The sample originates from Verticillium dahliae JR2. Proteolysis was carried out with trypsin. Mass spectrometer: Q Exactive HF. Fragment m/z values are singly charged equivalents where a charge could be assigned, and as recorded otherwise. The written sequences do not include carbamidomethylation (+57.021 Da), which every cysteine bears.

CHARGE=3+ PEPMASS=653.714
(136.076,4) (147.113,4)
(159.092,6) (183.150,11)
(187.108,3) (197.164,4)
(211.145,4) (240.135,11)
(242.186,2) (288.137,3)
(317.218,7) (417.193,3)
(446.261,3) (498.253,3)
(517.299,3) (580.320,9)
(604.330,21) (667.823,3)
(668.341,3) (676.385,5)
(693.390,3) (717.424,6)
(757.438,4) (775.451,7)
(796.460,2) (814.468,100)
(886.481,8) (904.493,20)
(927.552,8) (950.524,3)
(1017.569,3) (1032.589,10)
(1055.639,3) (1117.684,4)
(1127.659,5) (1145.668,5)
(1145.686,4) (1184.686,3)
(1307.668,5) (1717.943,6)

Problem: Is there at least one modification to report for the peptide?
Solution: No, none to report.

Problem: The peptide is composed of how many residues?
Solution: Its length is 17 residues.

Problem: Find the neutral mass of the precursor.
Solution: It comes to 1958.120 Da, via (m/z − 1.00728) × 3.

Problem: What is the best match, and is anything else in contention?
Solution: KLFTWVEKIPISAEGLK (confidence 0.99)

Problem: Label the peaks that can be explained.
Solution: 147.113 is y1, 317.218 is y3, 446.261 is y4, 517.299 is y5, 604.330 is y6, 814.468 is y8, 927.552 is y9, 1055.639 is y10, 1184.686 is y11, 1717.943 is y15, 242.186 is b2, 676.385 is b5, 775.451 is b6, 904.493 is b7, 1032.589 is b8, 1145.668 is b9, 757.438 is b13 2+, 796.460 is y8-H2O, 886.481 is b7-H2O, 1127.659 is b9-H2O, 1117.684 is a9, 183.150 is int(IP-CO), 211.145 is int(IP), 288.137 is int(TW), 498.253 is int(PISAE), 159.092 is W immonium

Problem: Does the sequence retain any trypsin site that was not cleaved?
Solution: 2 in total, after K1 and K8.

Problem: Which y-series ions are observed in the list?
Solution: y1, y3, y4, y5, y6, y8, y9, y10, y11 and y15.